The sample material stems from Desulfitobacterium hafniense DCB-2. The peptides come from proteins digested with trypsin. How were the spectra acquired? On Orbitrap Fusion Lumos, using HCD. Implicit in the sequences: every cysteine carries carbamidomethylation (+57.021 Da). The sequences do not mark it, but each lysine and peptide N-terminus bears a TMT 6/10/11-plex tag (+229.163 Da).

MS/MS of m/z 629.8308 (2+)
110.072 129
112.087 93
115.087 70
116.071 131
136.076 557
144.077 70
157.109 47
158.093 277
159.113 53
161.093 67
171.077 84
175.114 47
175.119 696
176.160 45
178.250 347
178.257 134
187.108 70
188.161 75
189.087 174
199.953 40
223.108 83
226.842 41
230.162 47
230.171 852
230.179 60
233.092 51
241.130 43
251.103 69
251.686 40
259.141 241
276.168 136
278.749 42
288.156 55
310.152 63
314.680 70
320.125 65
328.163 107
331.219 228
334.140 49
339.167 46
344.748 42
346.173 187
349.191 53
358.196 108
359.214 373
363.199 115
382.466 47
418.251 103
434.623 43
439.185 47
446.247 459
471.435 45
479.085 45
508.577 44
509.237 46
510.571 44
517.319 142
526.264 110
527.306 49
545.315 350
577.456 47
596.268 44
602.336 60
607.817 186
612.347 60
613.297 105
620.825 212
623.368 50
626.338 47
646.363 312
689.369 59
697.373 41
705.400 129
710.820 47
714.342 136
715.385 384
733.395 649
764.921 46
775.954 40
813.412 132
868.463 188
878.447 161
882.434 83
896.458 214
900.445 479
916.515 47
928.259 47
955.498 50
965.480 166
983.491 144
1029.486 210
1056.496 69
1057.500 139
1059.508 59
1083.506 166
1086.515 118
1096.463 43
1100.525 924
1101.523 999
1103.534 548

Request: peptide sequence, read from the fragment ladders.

The precursor m/z of 629.8308 at charge 2+ translates to a neutral mass of 1257.647 Da.

y ladder (C-terminus first), start = water + proton (19.018):
y1 175.119: +156.101 = R
y2 276.168: +101.049 = T
y3 363.199: +87.031 = S
y4 526.264: +163.065 = Y
y5 613.297: +87.033 = S
y6 714.342: +101.045 = T
y7 813.412: +99.070 = V
y8 900.445: +87.033 = S
Last y -> MH+ (whole peptide): 358.21 = E with the terminal +229.16

b ions: N-terminus first, starting mass one proton (1.007):
b1 359.214: +358.207 = E with the terminal +229.16
b2 446.247: +87.033 = S
b3 545.315: +99.068 = V
b4 646.363: +101.048 = T
b5 733.395: +87.032 = S
b6 896.458: +163.063 = Y
b7 983.491: +87.033 = S
Last b ion to whole peptide (MH+, less water): 257.15 = a gap that may be R + T (this step gives no order)

We match the spectrum to ESVTSYSTR, calculated mass 1257.640 Da.

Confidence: 99%
Peak annotations: 112.09 imm R-NH3 | 136.08 imm Y | 157.11 y1-H2O | 158.09 y1-NH3 | 159.11 internal SV-CO | 161.09 internal TS-CO | 171.08 internal TS-H2O | 175.12 y1 | 187.11 internal SV | 189.09 internal TS | 223.11 internal SY-CO | 230.17 tag ion | 233.09 internal SY-H2O | 251.10 internal SY | 259.14 y2-NH3 | 276.17 y2 | 288.16 internal SVT | 331.22 a1 | 346.17 y3-NH3 | 359.21 b1 | 363.20 y3 | 418.25 a2 | 439.19 internal TSYS | 446.25 b2 | 509.24 y4-NH3 | 517.32 a3 | 526.26 y4 | 527.31 b3-H2O | 545.32 b3 | 596.27 y5-NH3 | 613.30 y5 | 620.83 precursor-H2O^2+ | 646.36 b4 | 705.40 a5 | 714.34 y6 | 715.39 b5-H2O | 733.40 b5 | 813.41 y7 | 868.46 a6 | 878.45 b6-H2O | 882.43 y8-H2O | 896.46 b6 | 900.45 y8 | 955.50 a7 | 965.48 b7-H2O | 983.49 b7